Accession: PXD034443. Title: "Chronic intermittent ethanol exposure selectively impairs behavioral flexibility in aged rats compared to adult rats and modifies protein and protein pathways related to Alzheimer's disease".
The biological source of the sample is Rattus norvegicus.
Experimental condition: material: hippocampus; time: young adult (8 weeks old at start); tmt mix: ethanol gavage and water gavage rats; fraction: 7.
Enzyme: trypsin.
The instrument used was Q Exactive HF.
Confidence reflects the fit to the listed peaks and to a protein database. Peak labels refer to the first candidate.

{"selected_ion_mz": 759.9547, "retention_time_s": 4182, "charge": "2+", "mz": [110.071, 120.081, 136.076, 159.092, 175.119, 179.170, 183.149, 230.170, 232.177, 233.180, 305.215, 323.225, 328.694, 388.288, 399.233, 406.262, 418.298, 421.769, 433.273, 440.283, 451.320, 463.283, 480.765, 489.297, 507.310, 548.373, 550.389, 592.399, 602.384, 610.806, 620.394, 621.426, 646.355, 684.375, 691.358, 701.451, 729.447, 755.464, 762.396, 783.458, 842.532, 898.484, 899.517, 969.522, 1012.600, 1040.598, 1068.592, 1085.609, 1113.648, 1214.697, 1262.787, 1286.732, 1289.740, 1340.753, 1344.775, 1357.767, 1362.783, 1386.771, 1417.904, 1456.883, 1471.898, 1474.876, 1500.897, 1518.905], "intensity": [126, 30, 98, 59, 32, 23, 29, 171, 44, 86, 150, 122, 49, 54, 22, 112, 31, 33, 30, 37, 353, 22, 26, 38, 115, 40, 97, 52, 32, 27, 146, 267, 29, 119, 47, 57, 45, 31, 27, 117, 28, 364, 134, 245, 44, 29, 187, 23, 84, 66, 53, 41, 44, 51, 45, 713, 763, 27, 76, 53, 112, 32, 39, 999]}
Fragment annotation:
mz,ion
136.076,Imm-Y
305.215,cleaved tag
406.262,b1
451.320,y1
489.297,b2-H2O
507.310,b2
550.389,y2
592.399,a3
602.384,b3-H2O
620.394,b3
621.426,y3
755.464,a4
783.458,b4
898.484,b5
899.517,y5
969.522,b6
1012.600,y6
1040.598,a7
1068.592,b7
1113.648,y7
1518.905,parent
ID: (+304.21)-TTLYDAVK(+304.21)
Conf.: 0.99
Mods: a TMTpro tag on the N-terminus and a TMTpro tag on K8
Theoretical neutral mass: 1517.8950 Da
Precursor error: -0.1 ppm
Organism: Rattus norvegicus
Precursor neutral mass: 1517.895 Da